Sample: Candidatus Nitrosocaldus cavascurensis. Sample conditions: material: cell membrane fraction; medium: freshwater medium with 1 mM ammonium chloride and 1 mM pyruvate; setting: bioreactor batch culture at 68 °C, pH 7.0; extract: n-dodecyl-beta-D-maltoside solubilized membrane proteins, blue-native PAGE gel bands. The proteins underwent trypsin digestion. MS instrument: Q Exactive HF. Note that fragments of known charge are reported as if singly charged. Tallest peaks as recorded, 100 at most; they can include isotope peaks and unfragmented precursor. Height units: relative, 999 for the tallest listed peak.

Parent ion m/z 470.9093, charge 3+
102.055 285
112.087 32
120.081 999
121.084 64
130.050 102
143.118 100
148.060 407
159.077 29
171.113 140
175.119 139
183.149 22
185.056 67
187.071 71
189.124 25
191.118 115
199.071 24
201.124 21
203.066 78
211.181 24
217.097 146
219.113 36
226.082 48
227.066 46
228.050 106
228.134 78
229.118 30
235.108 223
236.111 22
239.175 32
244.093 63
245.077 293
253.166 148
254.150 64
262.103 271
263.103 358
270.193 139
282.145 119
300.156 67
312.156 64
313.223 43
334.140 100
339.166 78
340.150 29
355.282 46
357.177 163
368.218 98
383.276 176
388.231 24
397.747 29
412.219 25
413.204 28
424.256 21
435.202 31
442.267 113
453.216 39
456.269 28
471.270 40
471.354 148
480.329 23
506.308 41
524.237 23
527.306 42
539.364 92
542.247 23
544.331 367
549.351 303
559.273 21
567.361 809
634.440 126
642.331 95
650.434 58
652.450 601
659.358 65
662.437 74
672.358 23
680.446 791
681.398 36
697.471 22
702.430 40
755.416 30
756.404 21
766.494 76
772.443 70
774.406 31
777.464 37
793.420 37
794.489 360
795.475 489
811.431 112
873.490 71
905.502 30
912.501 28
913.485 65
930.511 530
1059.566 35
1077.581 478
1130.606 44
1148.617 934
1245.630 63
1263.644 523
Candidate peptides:
1) FDAFGTLDAAARR - 99%
Formula: C62H95N19O19; Error: +0.6 ppm; Explained intensity: 39%; Protein: Putative Surface associated S-layer protein (NCAV_0187, A0A2K5AP30); Protein's organism: Candidatus Nitrosocaldus; Neutral mass: 1409.706 Da; Residues the ladder does not order: A9-R12
Identified fragments: {"112.087": "immonium R-NH3", "120.081": "immonium F", "121.084": "immonium F M+1", "175.119": "y1", "235.108": "a2", "236.111": "a2 M+1", "263.103": "b2", "300.156": "LDA internal", "334.140": "b3", "456.269": "y4-NH3", "527.306": "y5-NH3", "544.331": "y5", "642.331": "y6-NH3", "659.358": "y6", "755.416": "y7-NH3", "772.443": "y7", "873.490": "y8", "912.501": "y9-H2O", "913.485": "y9-NH3", "930.511": "y9", "1059.566": "y10-H2O", "1077.581": "y10", "1130.606": "y11-H2O", "1148.617": "y11", "1245.630": "y12-H2O", "1263.644": "y12"}